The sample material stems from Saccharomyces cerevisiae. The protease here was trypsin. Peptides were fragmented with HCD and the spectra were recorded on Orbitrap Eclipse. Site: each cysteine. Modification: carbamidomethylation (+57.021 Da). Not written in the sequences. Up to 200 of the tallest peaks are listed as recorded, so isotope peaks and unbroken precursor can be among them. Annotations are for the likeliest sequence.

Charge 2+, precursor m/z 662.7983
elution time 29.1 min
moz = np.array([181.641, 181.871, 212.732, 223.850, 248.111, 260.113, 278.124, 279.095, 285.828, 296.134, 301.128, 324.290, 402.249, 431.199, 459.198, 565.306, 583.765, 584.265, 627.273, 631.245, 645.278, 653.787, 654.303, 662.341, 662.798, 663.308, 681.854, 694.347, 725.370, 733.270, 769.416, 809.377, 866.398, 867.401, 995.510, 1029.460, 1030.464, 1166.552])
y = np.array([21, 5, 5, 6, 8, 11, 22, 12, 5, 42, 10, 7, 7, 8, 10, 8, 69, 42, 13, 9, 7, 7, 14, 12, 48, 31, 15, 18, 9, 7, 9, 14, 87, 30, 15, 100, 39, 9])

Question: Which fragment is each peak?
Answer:
- b3-H2O, 278.124
- b3, 296.134
- internal HY, 301.128
- y3, 402.249
- a4, 431.199
- b4, 459.198
- y4, 565.306
- y9^2, 583.765
- y9^2+i, 584.265
- y10^2, 627.273
- b6, 631.245
- parent-H2O^2, 653.787
- parent^2, 662.798
- y5, 694.347
- y6, 809.377
- y7, 866.398
- y7+i, 867.401
- y8, 1029.460
- y8+i, 1030.464

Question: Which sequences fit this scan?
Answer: ASHYGDEYINR
ID confidence: 99%
Alternatives: none in contention

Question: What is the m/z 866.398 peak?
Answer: The peak at m/z 866.398 belongs to y7, i.e. the last 7 residues (GDEYINR), charge 1+.

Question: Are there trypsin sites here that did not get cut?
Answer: Count: 0.